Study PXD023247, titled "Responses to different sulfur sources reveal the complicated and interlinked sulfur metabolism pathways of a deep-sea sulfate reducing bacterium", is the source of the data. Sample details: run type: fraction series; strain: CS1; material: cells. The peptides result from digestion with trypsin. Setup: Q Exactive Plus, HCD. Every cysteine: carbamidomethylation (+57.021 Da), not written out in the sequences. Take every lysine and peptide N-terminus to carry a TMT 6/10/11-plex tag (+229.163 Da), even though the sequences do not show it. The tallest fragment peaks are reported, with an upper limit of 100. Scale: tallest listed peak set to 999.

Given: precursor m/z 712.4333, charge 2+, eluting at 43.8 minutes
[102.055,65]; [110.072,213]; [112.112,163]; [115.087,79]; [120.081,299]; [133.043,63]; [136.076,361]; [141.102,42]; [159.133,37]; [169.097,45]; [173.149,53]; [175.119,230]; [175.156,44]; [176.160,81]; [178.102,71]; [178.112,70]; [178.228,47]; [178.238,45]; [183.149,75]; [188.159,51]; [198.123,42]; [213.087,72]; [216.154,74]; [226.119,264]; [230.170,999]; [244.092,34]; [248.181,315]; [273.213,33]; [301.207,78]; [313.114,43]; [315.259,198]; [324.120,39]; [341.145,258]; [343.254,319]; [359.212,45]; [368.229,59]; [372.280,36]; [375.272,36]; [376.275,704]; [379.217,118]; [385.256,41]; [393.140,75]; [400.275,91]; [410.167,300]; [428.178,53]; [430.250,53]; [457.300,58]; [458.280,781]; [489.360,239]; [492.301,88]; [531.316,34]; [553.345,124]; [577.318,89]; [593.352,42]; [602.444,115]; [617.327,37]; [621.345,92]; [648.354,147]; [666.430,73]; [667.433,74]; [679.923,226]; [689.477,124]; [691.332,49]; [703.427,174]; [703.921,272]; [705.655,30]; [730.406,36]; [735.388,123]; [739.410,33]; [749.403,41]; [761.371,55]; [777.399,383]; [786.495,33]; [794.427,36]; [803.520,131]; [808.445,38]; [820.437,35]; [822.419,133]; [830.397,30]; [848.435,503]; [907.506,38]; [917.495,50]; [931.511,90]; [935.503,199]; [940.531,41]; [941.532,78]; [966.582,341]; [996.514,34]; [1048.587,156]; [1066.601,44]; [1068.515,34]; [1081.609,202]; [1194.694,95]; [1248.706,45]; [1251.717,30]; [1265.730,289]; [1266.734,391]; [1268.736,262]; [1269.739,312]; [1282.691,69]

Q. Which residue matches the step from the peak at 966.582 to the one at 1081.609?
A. A difference of 115.027 is observed; it matches aspartate (D), residue mass 115.027.

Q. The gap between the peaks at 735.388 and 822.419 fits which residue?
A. Between the peaks lies a gap of 87.031, matching serine (S), for which the residue mass is 87.032.

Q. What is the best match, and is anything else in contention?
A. LDYNSLLK [0.99]

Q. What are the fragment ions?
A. 136.08: imm(Y); 230.17: cleaved tag; 315.26: a1; 343.25: b1; 376.28: y1; 393.14: internal DYN; 458.28: b2; 489.36: y2; 593.35: a3; 602.44: y3; 621.35: b3; 689.48: y4; 703.43: p-H2O++; 703.92: p-NH3++; 735.39: b4; 786.50: y5-NH3; 794.43: a5; 803.52: y5; 822.42: b5; 907.51: a6; 917.50: b6-H2O; 935.50: b6; 966.58: y6; 1048.59: b7; 1081.61: y7

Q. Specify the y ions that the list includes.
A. y1, y2, y3, y4, y5, y6 and y7.

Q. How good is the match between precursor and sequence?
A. That is an error of +2.3 ppm, since the calculated m/z is 712.4317.

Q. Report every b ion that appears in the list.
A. b1, b2, b3, b4, b5, b6 and b7.